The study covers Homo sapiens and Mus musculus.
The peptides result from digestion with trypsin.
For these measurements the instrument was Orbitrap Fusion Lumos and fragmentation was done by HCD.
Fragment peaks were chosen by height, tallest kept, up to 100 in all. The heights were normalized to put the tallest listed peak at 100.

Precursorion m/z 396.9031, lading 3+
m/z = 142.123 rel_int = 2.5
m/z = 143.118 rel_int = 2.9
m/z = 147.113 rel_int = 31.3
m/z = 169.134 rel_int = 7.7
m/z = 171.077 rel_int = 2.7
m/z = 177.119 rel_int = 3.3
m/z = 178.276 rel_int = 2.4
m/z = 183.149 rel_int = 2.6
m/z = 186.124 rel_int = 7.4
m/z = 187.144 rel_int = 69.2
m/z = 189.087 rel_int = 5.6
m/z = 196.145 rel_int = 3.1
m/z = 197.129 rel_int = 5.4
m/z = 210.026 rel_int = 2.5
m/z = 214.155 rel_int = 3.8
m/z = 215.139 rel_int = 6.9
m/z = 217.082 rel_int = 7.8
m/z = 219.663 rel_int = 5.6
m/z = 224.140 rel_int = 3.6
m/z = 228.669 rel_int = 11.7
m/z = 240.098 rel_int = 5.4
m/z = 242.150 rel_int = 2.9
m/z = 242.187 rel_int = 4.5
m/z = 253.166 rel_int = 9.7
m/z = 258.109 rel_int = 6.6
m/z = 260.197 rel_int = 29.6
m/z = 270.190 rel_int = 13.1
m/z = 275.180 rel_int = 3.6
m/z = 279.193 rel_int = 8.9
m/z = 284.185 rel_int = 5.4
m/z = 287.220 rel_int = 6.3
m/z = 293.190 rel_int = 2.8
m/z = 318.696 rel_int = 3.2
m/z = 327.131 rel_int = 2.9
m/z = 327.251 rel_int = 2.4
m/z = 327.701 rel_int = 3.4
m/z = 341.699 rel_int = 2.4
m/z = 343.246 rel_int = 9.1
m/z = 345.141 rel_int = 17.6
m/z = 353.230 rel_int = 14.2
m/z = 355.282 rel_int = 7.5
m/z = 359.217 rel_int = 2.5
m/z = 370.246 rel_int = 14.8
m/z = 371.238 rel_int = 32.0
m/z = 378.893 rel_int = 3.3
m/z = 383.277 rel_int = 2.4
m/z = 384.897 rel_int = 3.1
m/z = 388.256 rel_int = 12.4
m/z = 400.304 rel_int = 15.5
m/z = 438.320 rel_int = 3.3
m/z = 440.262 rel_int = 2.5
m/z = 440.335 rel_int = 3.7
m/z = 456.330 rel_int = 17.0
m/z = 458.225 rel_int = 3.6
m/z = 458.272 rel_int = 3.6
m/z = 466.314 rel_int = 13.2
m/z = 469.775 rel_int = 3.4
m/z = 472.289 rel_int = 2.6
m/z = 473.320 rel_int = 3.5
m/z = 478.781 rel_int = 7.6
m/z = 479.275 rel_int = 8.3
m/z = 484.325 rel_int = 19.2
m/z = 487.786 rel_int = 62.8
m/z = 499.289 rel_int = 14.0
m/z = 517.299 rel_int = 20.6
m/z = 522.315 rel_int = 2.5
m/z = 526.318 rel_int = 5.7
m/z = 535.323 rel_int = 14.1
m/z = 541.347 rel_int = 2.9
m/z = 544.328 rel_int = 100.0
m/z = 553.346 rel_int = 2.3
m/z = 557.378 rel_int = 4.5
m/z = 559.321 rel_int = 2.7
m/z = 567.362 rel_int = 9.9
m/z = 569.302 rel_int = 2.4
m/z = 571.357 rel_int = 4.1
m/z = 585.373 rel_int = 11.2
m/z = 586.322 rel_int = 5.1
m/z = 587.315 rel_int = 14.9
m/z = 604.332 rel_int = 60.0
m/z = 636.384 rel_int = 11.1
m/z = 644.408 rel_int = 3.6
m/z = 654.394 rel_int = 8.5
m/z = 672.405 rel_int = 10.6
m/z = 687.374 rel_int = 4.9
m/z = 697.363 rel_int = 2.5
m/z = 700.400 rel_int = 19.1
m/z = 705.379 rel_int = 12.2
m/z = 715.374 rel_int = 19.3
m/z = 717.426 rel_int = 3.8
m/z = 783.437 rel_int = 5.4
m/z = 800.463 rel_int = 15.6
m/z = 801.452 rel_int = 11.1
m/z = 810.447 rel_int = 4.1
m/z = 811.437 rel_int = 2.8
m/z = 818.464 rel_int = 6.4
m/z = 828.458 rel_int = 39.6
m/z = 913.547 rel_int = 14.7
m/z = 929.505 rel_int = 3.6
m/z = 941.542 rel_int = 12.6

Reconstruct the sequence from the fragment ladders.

Precursor record: m/z 396.9031 | charge 3+ | neutral mass 1187.687 Da.

y ions: C-terminus first, starting mass water plus a proton (19.018):
y1 147.113: +128.095 = K
y2 260.197: +113.084 = L/I
y3 388.256: +128.059 = Q
y4 517.299: +129.043 = E
y5 604.332: +87.033 = S
y6 705.379: +101.047 = T
y7 818.464: +113.085 = L/I
Step from the final y ion to the whole peptide (MH+): 370.23 = a stretch of undetermined residues

b ladder, read from the N-terminal end, beginning with a proton (1.007):
b2 215.139: +214.132 = a gap that may be L/I + T (this step gives no order)
b3 371.238: +156.099 = R
b4 484.325: +113.087 = L/I
b5 585.373: +101.048 = T
b6 672.405: +87.032 = S
b7 801.452: +129.047 = E
b8 929.505: +128.053 = Q
Last b ion to whole peptide (MH+, less water): 241.18 = a gap that may be K + L/I (this step gives no order)

Partial sequence: {214.132}RLTSEQLK. Read L as L or I.

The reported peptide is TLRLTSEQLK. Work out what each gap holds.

TL weighs 214.132, for the gap of 214.132.
The whole peptide comes to 1187.687 Da, against 1187.687 measured.

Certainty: 99%
Assigned peaks: 147.113 is y_1+, 171.077 is TS-H2O internal, 177.119 is b_3-H2O++, 186.124 is b_3++, 187.144 is a_2+, 189.087 is TS internal, 197.129 is b_2-H2O+, 214.155 is QL-CO internal, 215.139 is b_2+, 217.082 is SE internal, 240.098 is EQ-H2O internal, 242.150 is QL internal, 242.187 is y_2-H2O+, 258.109 is EQ internal, 260.197 is y_2+, 284.185 is b_5-H2O++, 293.190 is b_5++, 327.131 is SEQ-H2O internal, 327.701 is b_6-H2O++, 343.246 is a_3+, 345.141 is SEQ internal, 353.230 is b_3-H2O+, 370.246 is y_3-H2O+, 371.238 is b_3+, 383.277 is LRL internal, 388.256 is y_3+, 456.330 is a_4+, 458.225 is SEQL internal, 458.272 is RLTS internal, 466.314 is b_4-H2O+, 478.781 is y_8-H2O++, 479.275 is y_8-NH3++, 484.325 is b_4+, 487.786 is y_8++, 499.289 is y_4-H2O+, 517.299 is y_4+, 535.323 is y_9-H2O++, 544.328 is y_9++, 557.378 is a_5+, 567.362 is b_5-H2O+, 585.373 is b_5+, 586.322 is y_5-H2O+, 604.332 is y_5+, 644.408 is a_6+, 654.394 is b_6-H2O+, 672.405 is b_6+, 687.374 is y_6-H2O+, 705.379 is y_6+, 783.437 is b_7-H2O+, 801.452 is b_7+, 818.464 is y_7+, 929.505 is b_8+